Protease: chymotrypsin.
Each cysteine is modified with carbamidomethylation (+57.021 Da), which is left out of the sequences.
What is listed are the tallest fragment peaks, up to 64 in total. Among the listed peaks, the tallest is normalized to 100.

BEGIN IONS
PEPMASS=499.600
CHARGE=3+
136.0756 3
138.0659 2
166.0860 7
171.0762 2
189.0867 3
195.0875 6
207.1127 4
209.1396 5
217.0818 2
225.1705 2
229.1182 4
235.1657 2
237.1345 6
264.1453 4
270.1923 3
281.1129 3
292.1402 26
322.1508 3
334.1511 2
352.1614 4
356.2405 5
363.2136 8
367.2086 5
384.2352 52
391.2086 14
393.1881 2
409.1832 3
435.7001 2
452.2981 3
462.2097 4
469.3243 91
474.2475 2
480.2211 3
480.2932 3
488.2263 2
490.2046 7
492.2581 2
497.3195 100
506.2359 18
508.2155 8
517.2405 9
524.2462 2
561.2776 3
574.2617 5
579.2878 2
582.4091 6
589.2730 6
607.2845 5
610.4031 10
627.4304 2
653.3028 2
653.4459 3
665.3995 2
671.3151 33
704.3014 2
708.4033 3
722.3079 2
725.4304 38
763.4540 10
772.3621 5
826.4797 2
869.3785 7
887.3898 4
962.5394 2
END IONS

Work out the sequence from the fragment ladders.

The precursor at m/z 499.600, charge 3+, has a neutral mass of 1495.778 Da.

y-ion series, C-terminus onward, starting at 19.018 (water plus a proton):
y1 166.0860: +147.0682 = F
y2 281.1129: +115.0269 = D
y4 517.2405: +236.1276 = tentatively H + V, order unknown
y5 574.2617: +57.0212 = G
y6 671.3151: +97.0534 = P
y7 772.3621: +101.0470 = T
y8 887.3898: +115.0277 = D
From the final y ion to the whole peptide (MH+): 609.40 = unidentified residues

b series, reading in from the N-terminus, initial value a proton (1.007):
b2 270.1923: +269.1850 = tentatively L/I + R, order unknown
b3 384.2352: +114.0429 = N
b4 497.3195: +113.0843 = L/I
b5 610.4031: +113.0836 = L/I
b6 725.4304: +115.0273 = D
b7 826.4797: +101.0493 = T

Combined: (269.1850 Da)NLLDTPG(236.1276 Da)DF. These steps give only the mass of each gap. Mass does not tell L from I, so L stands for either.

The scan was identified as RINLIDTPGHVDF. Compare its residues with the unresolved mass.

269.1850 Da is RI, whose residues add up to 269.185.
236.1276 Da is HV, whose residues add up to 236.127.
The whole peptide comes to 1495.778 Da, against 1495.778 measured.

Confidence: almost certain
Annotation: 166.0860 -> y1+, 281.1129 -> y2+, 517.2405 -> y4+, 574.2617 -> y5+, 671.3151 -> y6+, 772.3621 -> y7+, 887.3898 -> y8+, 270.1923 -> b2+, 384.2352 -> b3+, 497.3195 -> b4+, 610.4031 -> b5+, 725.4304 -> b6+, 826.4797 -> b7+, 653.3028 -> y6-H2O+, 869.3785 -> y8-H2O+, 367.2086 -> b3-NH3+, 480.2932 -> b4-NH3+, 708.4033 -> b6-NH3+, 962.5394 -> b9-H2O+, 356.2405 -> a3+, 469.3243 -> a4+, 582.4091 -> a5+, 189.0867 -> internal-DT-CO, 195.0875 -> internal-GH, 209.1396 -> internal-HV-CO, 217.0818 -> internal-DT, 229.1182 -> internal-ID, 237.1345 -> internal-HV, 292.1402 -> internal-PGH, 352.1614 -> internal-HVD, 391.2086 -> internal-PGHV, 393.1881 -> internal-TPGH, 409.1832 -> internal-GHVD, 506.2359 -> internal-PGHVD